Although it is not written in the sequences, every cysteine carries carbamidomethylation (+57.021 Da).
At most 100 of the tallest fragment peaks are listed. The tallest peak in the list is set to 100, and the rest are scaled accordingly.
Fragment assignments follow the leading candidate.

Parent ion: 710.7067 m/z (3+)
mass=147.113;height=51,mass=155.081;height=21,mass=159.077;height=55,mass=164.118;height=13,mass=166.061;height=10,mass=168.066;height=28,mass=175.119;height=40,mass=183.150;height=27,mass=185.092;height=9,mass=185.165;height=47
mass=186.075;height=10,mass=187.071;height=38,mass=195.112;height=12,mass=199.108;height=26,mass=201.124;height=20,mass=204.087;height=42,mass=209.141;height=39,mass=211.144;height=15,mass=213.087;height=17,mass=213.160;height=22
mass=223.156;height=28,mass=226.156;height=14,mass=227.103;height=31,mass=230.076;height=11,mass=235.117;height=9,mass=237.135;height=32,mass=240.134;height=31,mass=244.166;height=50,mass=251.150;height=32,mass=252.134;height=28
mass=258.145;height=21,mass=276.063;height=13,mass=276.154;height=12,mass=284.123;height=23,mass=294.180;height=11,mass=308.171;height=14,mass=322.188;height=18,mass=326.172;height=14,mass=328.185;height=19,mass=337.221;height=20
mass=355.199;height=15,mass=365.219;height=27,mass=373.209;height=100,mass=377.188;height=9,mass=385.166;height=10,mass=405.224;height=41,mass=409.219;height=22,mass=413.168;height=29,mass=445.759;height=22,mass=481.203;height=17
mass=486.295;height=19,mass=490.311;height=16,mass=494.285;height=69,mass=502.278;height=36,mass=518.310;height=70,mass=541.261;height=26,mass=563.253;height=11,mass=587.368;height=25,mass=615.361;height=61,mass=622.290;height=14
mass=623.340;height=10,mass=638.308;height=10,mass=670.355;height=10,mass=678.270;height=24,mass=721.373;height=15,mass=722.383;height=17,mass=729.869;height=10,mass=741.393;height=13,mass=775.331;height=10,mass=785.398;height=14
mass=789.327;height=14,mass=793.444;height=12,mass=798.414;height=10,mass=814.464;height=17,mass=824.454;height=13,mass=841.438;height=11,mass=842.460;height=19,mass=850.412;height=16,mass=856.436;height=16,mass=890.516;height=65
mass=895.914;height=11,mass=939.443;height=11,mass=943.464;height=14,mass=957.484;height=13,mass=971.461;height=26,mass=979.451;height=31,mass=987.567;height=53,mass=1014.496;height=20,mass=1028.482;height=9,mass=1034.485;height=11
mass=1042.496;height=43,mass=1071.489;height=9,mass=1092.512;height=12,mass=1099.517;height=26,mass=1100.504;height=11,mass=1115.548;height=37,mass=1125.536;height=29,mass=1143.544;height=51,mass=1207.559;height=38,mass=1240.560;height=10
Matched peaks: 147.113 [y1 +K], 276.154 [y2 +E], 373.209 [y3 +P], 486.295 [y4 +I], 890.516 [y8], 445.759 [y8(2+)], 987.567 [y9 +P], 494.285 [y9(2+)], 187.071 [b2 +DA], 775.331 [b7], 971.461 [b9 +PV], 1042.496 [b10 +A], 1143.544 [b11 +T], 258.145 [y2-H2O], 355.199 [y3-H2O], 1125.536 [b11-H2O], 159.077 [a2], 943.464 [a9], 1014.496 [a10], 1115.548 [a11], 252.134 [int. PPG], 294.180 [int. PPV], 308.171 [int. GIH], 365.219 [int. PPVA], 405.224 [int. PGIH], 502.278 [int. PPGIH], 518.310 [int. PGIHI], 615.361 [int. PPGIHI]
Matches:
1) DADGYRPPVATPPGIHIPEK, very high
Mods: none | Elemental formula: C96H148N26O29 | Calculated monoisotopic mass: 2129.0906 Da | Explained intensity: 43% | Observed mass: 2129.098 Da | Peptide ends: one end was not made by the enzyme | Order not fixed by the main ion series: D1-A2, D3-P7, P8-V9, P13-H16

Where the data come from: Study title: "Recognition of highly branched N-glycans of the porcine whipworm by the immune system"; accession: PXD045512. Organism of origin: Trichuris suis. The proteins were cleaved with trypsin. MS/MS acquired on Q Exactive.